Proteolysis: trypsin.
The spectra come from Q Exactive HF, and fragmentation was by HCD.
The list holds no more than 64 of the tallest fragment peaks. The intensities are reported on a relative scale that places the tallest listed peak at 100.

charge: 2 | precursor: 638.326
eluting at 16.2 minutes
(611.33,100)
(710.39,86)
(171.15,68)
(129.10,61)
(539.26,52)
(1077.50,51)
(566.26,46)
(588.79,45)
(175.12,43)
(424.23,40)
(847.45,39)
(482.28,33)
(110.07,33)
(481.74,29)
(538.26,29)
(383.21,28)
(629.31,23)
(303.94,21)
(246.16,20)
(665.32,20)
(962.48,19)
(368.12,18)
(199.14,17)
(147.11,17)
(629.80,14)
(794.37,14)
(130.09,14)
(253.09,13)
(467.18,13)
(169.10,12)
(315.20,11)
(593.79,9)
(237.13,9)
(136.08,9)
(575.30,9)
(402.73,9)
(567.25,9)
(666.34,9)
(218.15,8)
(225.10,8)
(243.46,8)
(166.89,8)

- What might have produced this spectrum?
  VVDDHVEVHAR 99%

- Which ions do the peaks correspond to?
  {"Imm-H": 110.07, "a2": 171.15, "y1": 175.12, "b2": 199.14, "internal-DH-CO": 225.10, "internal-HV": 237.13, "y2": 246.16, "internal-DH": 253.09, "internal-DDH": 368.12, "y3": 383.21, "y7 2+": 424.23, "internal-VDDH": 467.18, "y8 2+": 481.74, "y4": 482.28, "a5": 538.26, "y9 2+": 539.26, "b5": 566.26, "y10 2+": 588.79, "y5": 611.33, "precursor-H2O 2+": 629.31, "precursor-NH3 2+": 629.80, "b6": 665.32, "y6": 710.39, "b7": 794.37, "y7": 847.45, "y8": 962.48, "y9": 1077.50}